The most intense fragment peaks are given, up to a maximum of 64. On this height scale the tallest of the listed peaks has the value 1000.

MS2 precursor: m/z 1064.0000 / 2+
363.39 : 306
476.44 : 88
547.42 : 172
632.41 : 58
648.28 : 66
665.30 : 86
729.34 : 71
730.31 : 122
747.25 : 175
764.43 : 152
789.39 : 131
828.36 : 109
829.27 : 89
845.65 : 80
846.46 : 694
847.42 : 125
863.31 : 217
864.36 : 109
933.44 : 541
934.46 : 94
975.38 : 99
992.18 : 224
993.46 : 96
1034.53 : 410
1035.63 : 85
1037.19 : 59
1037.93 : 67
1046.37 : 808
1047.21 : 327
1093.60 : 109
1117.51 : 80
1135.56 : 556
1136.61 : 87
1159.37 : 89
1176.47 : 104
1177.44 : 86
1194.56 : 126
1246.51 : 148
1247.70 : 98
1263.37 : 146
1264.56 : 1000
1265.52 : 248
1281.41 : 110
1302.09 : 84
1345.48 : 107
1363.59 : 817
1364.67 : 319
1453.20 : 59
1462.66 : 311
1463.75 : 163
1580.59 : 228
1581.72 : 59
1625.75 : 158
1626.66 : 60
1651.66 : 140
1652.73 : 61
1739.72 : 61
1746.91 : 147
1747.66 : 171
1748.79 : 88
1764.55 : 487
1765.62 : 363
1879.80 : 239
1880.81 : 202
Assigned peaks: [(547.42, "y5"), (789.39, "y7 +NQ"), (846.46, "y8 +G"), (933.44, "y9 +S"), (1034.53, "y10 +T"), (1135.56, "y11 +T"), (1264.56, "y12 +E"), (1363.59, "y13 +V"), (1462.66, "y14 +V"), (1625.75, "y15 +Y"), (1739.72, "y16 +N"), (665.30, "b6"), (764.43, "b7 +V"), (863.31, "b8 +V"), (1194.56, "b11 +ETT"), (1281.41, "b12 +S"), (1580.59, "b15 +GNQ"), (1651.66, "b16 +A"), (1879.80, "b18 +ID"), (828.36, "y8-H2O"), (1117.51, "y11-H2O"), (1246.51, "y12-H2O"), (648.28, "b6-NH3"), (747.25, "b7-NH3"), (975.38, "b9-NH3"), (1176.47, "b11-H2O"), (1747.66, "b17-NH3"), (847.42, "y8 M+1"), (864.36, "b8 M+1"), (934.46, "y9 M+1"), (1035.63, "y10 M+1"), (1136.61, "y11 M+1"), (1247.70, "y12-H2O M+1"), (1265.52, "y12 M+1"), (1364.67, "y13 M+1"), (1463.75, "y14 M+1"), (1581.72, "b15 M+1"), (1626.66, "y15 M+1"), (1652.73, "b16 M+1"), (1748.79, "b17-NH3 M+1"), (1880.81, "b18 M+1")]
First choice: DSANNYVVETTSGNQAIDTK [very strong]
Modified residues: none; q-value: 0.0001

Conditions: Species listed for the study: Bathymodiolus thermophilus and Bathymodiolus azoricus. Sample conditions: material: gill tissue. Digest: trypsin. Fragment masses are of low resolution, good to about 0.5 m/z.